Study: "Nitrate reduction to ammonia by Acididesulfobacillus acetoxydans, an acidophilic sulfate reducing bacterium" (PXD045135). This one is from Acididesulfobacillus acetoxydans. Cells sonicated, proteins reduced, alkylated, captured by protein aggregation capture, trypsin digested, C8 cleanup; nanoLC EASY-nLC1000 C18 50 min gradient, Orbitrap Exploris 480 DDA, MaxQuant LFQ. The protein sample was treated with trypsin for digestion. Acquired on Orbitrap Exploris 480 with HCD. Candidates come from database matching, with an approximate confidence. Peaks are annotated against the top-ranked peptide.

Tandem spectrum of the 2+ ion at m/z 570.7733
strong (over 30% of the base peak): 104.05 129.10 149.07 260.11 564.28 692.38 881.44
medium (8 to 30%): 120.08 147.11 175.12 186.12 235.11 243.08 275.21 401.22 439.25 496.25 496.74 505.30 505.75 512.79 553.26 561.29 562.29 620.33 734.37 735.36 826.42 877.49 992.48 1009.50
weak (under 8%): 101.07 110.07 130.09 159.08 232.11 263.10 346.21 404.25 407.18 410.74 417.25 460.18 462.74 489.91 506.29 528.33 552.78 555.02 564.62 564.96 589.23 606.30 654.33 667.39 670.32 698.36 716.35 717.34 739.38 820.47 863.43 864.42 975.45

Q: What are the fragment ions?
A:
m/z 101.07: Imm-Q
m/z 104.05: Imm-M
m/z 120.08: Imm-F
m/z 129.10: y1-18
m/z 130.09: y1-17
m/z 147.11: y1
m/z 232.11: a2
m/z 243.08: b2-17
m/z 260.11: b2
m/z 275.21: y2
m/z 404.25: y3
m/z 407.18: b3
m/z 496.25: y8-18^2
m/z 496.74: y8-17^2
m/z 505.30: y4
m/z 620.33: y5
m/z 716.35: y6-18
m/z 717.34: y6-17
m/z 734.37: y6
m/z 863.43: y7-18
m/z 864.42: y7-17
m/z 881.44: y7
m/z 992.48: y8-17
m/z 1009.50: y8

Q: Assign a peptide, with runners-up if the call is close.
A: MQFNDTEKK (very high)